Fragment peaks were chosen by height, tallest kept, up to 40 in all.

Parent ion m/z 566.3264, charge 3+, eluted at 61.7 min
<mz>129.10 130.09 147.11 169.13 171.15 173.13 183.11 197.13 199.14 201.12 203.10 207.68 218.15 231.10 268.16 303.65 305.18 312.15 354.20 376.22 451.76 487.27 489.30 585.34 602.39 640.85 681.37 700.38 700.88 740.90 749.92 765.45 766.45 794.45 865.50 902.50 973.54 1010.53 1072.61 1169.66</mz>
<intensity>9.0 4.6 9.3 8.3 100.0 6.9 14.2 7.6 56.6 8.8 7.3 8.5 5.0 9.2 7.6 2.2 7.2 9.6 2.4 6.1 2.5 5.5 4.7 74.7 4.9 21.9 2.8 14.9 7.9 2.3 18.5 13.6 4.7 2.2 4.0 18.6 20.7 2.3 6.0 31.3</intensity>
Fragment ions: 129.10: y1-H2O, 130.09: y1-NH3, 147.11: y1, 169.13: int. PV-CO, 171.15: a2, 197.13: int. PV, 199.14: b2, 201.12: y2-NH3, 203.10: int. TE-CO, 218.15: y2, 231.10: int. TE, 268.16: int. PVA, 305.18: y3, 376.22: y4, 451.76: y8(2+), 487.27: y9(2+), 489.30: y5, 585.34: y11(2+), 602.39: y6, 640.85: y12-H2O(2+), 681.37: int. PVAHYL, 700.38: y13(2+), 740.90: y14-H2O(2+), 749.92: y14(2+), 765.45: y7, 902.50: y8, 973.54: y9, 1072.61: y10, 1169.66: y11
Possible peptides: {"VVVTEPVAHYLLASAK": 0.99}
Calculated monoisotopic mass: 1695.9560 Da
Mass error: +0.8 ppm
Matched intensity: 88%
Cleavages seen: 13 of 15
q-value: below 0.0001
Protein match: Metal ABC transporter periplasmic protein (RAM_44635, A0A9R0UDR5)
Location: 195-210
Taxon: Amycolatopsis mediterranei
Order not fixed by the main ion series: T4-E5

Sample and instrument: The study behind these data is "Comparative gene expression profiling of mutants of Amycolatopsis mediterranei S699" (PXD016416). This sample is of Amycolatopsis mediterranei S699 origin. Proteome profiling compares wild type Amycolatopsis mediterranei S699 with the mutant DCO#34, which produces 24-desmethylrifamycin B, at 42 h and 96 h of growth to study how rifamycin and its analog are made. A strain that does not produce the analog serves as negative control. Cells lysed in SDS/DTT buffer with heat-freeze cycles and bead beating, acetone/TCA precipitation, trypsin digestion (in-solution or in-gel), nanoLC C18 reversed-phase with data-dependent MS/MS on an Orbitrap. Conditions of this sample: material: cells. Digested with trypsin. The spectra were recorded on Q Exactive.